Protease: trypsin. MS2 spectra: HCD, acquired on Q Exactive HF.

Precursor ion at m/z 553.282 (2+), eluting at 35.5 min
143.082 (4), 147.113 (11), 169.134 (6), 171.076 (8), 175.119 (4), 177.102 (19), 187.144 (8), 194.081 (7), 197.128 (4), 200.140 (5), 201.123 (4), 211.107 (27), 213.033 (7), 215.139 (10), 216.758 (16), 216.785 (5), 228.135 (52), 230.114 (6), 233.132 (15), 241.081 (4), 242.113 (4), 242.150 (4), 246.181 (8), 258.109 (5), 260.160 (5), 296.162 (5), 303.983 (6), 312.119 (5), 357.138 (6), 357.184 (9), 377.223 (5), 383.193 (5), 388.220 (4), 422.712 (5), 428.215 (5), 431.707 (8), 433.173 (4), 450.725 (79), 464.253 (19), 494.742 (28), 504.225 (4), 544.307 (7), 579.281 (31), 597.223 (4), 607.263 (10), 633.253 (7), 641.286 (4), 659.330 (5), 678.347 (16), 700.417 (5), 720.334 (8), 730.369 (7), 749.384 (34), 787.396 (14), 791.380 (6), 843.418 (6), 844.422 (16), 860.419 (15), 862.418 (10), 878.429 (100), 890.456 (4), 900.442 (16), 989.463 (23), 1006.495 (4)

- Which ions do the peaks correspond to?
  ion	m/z
y1	147.113
a2	200.140
b2-NH3	211.107
b2	228.135
int QE-CO	230.114
y2	246.181
int QE	258.109
y3	377.223
b4	428.215
int VDSM	433.173
y4	464.253
y9-H2O^2	494.742
y5	579.281
y6	678.347
y7	749.384
y8-H2O	860.419
y8	878.429
y9-NH3	989.463
y9	1006.495

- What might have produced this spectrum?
  VQEAVDSMVK
ID confidence: 99%
Could also be: none

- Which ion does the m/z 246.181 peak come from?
  Peak at m/z 246.181, assigned y2: the last 2 residues (VK), charge 1+.

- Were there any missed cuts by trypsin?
  It has none.

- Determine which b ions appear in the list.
  b2 and b4.